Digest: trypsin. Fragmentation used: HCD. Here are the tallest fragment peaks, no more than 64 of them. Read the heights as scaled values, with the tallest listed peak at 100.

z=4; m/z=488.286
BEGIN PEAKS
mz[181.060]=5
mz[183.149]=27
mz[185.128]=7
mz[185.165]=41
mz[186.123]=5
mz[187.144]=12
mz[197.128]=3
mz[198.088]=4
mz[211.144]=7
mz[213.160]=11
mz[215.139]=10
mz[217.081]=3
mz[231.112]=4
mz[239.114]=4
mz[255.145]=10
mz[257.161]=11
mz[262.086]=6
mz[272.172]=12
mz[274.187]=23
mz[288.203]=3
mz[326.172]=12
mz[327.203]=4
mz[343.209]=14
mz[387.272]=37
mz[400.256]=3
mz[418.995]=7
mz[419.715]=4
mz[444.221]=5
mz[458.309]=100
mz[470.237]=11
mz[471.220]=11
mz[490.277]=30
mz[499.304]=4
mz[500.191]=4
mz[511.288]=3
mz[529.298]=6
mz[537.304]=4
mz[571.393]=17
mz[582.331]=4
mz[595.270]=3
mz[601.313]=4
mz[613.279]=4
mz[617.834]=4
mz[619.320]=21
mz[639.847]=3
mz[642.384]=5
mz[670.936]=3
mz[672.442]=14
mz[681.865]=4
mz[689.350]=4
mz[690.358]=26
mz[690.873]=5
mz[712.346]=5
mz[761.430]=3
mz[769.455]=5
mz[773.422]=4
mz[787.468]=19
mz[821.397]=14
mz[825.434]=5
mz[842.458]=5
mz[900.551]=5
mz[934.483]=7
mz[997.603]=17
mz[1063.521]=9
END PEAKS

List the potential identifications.
VINM[Oxidation]HTIKPIDTLAIVR
Estimated probability: 0.99

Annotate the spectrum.
183.149 is internal-PI-CO, 185.128 is internal-LA, 185.165 is a2+, 211.144 is internal-PI, 213.160 is b2+, 217.081 is internal-DT, 239.114 is internal-HT, 257.161 is y2-NH3+, 262.086 is internal-NM[Oxidation], 274.187 is y2+, 326.172 is internal-PID, 327.203 is b3+, 387.272 is y3+, 458.309 is y4+, 499.304 is y9++, 500.191 is internal-NM[Oxidation]HT, 571.393 is y5+, 582.331 is b10++, 639.847 is b11++, 672.442 is y6+, 681.865 is b12-NH3++, 712.346 is b6+, 761.430 is b7-CH4SO+, 769.455 is y7-H2O+, 773.422 is b14-H2O++, 787.468 is y7+, 825.434 is b7+, 900.551 is y8+, 997.603 is y9+
Another precursor seems to contribute: LTGKEIMAEFAPR, 3+, precursor 488.26. Ions: 215.139 is b2+, 272.172 is y2+, 343.209 is y3+, 400.256 is b4+, 490.277 is y4+, 529.298 is b5+, 619.320 is y5+, 642.384 is b6+, 690.358 is y6+, 821.397 is y7+, 934.483 is y8+, 1063.521 is y9+